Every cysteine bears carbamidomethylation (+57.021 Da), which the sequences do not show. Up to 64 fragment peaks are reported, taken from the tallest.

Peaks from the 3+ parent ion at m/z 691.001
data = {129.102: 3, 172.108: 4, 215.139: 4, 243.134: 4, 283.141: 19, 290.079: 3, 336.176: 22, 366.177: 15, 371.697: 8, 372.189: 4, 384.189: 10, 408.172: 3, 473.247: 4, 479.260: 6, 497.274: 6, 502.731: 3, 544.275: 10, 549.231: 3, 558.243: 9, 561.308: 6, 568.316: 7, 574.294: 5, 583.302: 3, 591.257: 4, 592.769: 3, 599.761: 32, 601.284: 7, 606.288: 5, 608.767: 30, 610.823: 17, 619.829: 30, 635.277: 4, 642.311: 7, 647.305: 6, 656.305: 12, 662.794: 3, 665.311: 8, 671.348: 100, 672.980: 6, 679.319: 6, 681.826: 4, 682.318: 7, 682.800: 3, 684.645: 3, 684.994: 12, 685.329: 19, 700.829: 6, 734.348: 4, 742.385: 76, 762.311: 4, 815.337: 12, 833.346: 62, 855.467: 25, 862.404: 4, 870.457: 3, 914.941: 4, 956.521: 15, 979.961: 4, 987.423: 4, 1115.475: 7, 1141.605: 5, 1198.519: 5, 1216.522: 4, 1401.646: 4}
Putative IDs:
#1 CEKGADTAPGQTIAPTGGSPR (confident)
Formula: C84H139N27O32S
Monoisotopic mass: 2069.9800 Da
Measured neutral mass: 2069.981 Da
Residues whose order the peaks leave open: C1-E2, K3-T7, G17-R21
Peaks accounted for: 473.247 = y5, 574.294 = y6 +T, 671.348 = y7 +P, 336.176 = y7^2, 742.385 = y8 +A, 371.697 = y8^2, 855.467 = y9 +I, 956.521 = y10 +T, 1141.605 = y12 +GQ, 619.829 = y13^2 +P, 290.079 = b2 +CE, 762.311 = b7, 833.346 = b8 +A, 987.423 = b10 +PG, 1115.475 = b11 +Q, 558.243 = b11^2, 1216.522 = b12 +T, 608.767 = b12^2, 665.311 = b13^2 +I, 700.829 = b14^2 +A, 610.823 = y13-H2O^2, 815.337 = b8-H2O, 408.172 = b8-H2O^2, 549.231 = b11-H2O^2, 1198.519 = b12-H2O, 599.761 = b12-H2O^2, 656.305 = b13-H2O^2, 684.994 = prec-H2O^3, 685.329 = prec-NH3^3, 215.139 = int. TI, 283.141 = int. PGQ, 372.189 = int. KGAD, 384.189 = int. PGQT, 497.274 = int. PGQTI

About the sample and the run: Experimental condition: run type: standard. The spectra were recorded with HCD fragmentation. Material: synthetic peptides.